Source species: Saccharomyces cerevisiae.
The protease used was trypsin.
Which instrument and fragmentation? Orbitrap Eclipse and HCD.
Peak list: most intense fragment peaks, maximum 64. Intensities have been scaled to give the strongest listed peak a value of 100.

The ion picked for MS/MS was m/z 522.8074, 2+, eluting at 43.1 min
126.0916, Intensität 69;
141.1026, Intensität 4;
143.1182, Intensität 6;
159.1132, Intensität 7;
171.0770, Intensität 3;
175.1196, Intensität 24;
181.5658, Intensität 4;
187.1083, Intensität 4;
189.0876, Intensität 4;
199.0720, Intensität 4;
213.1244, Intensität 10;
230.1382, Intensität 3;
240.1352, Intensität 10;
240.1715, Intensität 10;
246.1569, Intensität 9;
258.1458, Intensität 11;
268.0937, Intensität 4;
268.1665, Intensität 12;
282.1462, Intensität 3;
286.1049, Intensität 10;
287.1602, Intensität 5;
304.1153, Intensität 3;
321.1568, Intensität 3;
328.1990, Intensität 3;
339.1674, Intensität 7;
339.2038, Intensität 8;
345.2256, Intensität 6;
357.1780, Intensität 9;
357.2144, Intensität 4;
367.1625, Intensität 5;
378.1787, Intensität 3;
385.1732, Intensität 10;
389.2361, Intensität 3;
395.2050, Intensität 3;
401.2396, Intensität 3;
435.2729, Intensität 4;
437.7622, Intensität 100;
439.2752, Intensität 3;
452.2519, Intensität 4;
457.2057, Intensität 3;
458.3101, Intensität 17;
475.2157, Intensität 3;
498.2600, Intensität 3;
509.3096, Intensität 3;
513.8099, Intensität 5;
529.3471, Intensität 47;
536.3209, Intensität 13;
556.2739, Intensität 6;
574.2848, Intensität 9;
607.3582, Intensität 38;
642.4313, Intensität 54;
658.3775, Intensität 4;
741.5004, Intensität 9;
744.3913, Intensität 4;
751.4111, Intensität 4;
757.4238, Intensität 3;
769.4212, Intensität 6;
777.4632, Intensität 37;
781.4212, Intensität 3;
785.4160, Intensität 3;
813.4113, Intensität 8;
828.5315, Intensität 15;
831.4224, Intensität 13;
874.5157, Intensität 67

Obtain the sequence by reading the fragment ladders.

The precursor at m/z 522.8074, charge 2+, has a neutral mass of 1043.600 Da.

From a start of water plus a proton (19.018), the y ions read from the C-terminal end:
y1 175.1196: +156.1018 = R
y? 345.2256: +170.1060 = a gap that fits A + V, or G + L/I (order open)
y? 458.3101: +113.0845 = L/I
y? 529.3471: +71.0370 = A
y? 642.4313: +113.0842 = L/I
y? 741.5004: +99.0691 = V
y? 828.5315: +87.0311 = S
End of the y ladder to MH+: 216.08 = a gap that fits D + T, or E + S (order open)

These singly charged ions give only part of the sequence: <216.08>SVLAL<170.1060>R. Leu and Ile weigh the same, so both are written L.

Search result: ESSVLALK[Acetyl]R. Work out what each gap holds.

ES accounts for the 216.08 gap (calc. 216.075).
K[Acetyl] accounts for the 170.1060 gap (calc. 170.106).
The whole peptide comes to 1043.598 Da, against 1043.600 measured.

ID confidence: almost certain, 99%
Peaks accounted for:
imm K(ac)-NH3: 126.0916
imm K(ac): 143.1182
y1: 175.1196
a2: 189.0876
b2-H2O: 199.0720
b3-H2O: 286.1049
b3: 304.1153
y2-NH3: 328.1990
y2: 345.2256
b4-H2O: 385.1732
y3: 458.3101
b5-H2O: 498.2600
y4: 529.3471
y5: 642.4313
y6: 741.5004
y7: 828.5315